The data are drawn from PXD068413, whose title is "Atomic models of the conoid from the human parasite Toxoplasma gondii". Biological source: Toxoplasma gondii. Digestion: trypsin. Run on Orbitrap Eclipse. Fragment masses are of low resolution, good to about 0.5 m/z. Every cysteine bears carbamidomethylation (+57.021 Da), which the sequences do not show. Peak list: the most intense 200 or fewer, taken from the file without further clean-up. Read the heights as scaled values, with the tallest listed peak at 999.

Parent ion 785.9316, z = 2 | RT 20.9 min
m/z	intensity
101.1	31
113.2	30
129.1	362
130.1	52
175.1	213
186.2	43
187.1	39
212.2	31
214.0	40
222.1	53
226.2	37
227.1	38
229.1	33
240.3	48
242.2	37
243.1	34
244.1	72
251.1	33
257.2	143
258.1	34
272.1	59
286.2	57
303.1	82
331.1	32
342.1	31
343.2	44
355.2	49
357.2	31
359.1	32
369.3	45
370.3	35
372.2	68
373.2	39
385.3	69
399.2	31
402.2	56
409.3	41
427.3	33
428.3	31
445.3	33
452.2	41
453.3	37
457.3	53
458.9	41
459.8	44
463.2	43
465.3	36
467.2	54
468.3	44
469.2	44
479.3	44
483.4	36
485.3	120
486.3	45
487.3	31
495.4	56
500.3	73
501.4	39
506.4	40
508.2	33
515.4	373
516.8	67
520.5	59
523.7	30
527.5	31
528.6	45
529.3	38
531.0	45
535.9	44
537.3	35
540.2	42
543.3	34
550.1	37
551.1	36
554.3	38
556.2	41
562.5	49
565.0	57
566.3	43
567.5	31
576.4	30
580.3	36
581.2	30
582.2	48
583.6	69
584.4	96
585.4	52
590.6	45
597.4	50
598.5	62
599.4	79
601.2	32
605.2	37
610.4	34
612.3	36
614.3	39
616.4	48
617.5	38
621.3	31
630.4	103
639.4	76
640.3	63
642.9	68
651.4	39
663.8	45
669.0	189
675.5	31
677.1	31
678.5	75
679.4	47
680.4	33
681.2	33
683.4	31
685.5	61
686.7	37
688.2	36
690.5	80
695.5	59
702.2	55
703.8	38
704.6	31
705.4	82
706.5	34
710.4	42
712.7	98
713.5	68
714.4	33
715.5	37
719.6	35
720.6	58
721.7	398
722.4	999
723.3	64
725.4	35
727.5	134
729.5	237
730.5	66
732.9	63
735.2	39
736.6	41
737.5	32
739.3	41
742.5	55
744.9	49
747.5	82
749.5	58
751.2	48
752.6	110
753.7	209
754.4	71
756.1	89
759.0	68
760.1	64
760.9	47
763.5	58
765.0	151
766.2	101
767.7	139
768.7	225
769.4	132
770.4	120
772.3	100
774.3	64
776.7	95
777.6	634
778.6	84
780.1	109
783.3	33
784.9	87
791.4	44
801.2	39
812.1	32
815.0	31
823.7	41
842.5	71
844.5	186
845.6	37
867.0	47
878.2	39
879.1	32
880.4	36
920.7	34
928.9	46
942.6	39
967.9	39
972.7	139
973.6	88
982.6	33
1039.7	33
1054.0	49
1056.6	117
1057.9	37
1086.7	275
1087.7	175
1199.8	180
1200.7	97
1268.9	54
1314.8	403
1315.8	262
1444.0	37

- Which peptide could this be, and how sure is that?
  KKDINQDVDLVQR (99%)

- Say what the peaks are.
  175.1 = y1, 240.3 = b2-NH3, 257.2 = b2, 303.1 = y2, 372.2 = b3, 385.3 = y3-NH3, 485.3 = b4, 486.3 = b4 isotope, 515.4 = y4, 599.4 = b5, 630.4 = y5, 721.7 = y12 2+, 727.5 = b6, 729.5 = y6, 730.5 = y6 isotope, 842.5 = b7, 844.5 = y7, 845.6 = y7 isotope, 972.7 = y8, 973.6 = y8 isotope, 1056.6 = b9, 1086.7 = y9, 1087.7 = y9 isotope, 1199.8 = y10, 1200.7 = y10 isotope, 1314.8 = y11, 1315.8 = y11 isotope

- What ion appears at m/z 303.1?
  The peak at m/z 303.1 comes from y2, that is, the last 2 residues (QR), charge 1+.

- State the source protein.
  Uncharacterized protein (TGME49_232560, S8GK29), residues 729 to 741.

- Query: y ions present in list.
  y1, y2, y4, y5, y6, y7, y8, y9, y10, y11 and y12.

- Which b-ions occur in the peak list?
  b2, b3, b4, b5, b6, b7 and b9.